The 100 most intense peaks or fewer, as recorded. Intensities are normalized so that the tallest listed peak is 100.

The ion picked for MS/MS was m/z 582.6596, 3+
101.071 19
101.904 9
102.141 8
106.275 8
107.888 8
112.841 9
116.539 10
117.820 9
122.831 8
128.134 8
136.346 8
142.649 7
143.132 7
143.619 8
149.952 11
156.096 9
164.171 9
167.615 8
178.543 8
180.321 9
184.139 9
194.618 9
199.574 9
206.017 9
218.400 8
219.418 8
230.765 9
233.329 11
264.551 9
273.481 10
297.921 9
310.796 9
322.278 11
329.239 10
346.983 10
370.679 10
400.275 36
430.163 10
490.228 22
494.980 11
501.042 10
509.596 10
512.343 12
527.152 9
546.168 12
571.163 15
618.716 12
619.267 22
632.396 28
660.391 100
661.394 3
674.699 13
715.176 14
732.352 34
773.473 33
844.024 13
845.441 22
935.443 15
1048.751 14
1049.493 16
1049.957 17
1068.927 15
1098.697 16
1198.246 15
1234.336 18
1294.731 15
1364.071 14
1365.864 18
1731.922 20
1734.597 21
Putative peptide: (tmt)-VAPYLQLIEGEER, secure, 99%
Theoretical neutral mass: 1744.9562 Da
Error: +0.4 ppm
Explained intensity: 34%
Observed mass: 1744.957 Da
Order taken from the database: P3-Y4, G10-R13
Labelled peaks: imm. Q at 101.071, tag reporter at 128.134, b1 at 329.239, b2 at 400.275, y4 at 490.228, y5 at 619.267, a4 at 632.396, b4 at 660.391, b4 isotope at 661.394, y6 at 732.352, b5 at 773.473, y7 at 845.441

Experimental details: The sample material stems from Mytilus galloprovincialis. Experimental condition: run type: fraction series; material: gills; mixed conditions: control, solvent control (acetone) and TDCPP 10 µg/L at 7 and 28 days; extract: high pH reversed-phase peptide fraction; fraction: fraction 4. enzyme=trypsin. Which instrument? LTQ Orbitrap Elite.